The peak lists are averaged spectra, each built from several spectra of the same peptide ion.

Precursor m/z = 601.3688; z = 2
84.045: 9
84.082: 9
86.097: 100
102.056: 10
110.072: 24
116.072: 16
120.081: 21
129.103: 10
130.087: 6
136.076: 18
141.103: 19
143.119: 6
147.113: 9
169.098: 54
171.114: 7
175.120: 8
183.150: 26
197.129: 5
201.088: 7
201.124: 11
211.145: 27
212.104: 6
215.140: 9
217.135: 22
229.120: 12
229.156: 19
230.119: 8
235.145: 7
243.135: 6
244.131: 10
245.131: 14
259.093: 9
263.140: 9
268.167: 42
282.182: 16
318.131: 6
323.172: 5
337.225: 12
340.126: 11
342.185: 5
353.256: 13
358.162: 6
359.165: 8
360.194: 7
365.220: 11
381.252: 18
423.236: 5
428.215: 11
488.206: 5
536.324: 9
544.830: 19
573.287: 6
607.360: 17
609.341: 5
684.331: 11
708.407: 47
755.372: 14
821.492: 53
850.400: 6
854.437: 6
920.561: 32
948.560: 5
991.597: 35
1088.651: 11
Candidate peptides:
- IPAVLTALFTR [0.99]
Mods: none; Explained intensity: 60%; Bonds covered: 9 of 10; Order not fixed by the main ion series: F9-T10
Ion assignments:
86.097 imm L/I
120.081 imm F
141.103 internal-PA-28
143.119 internal-AV-28
169.098 internal-PA
171.114 internal-AV
175.120 y1
183.150 a2
197.129 internal-LT-18
211.145 b2
215.140 internal-LT
268.167 internal-PAV
282.182 b3
353.256 a4
381.252 b4
423.236 y3
536.324 y4
544.830 y10(2+)
607.360 y5
708.407 y6
821.492 y7
920.561 y8
991.597 y9
1088.651 y10

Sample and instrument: Sample origin: Escherichia coli. The experiment used HCD for fragmentation.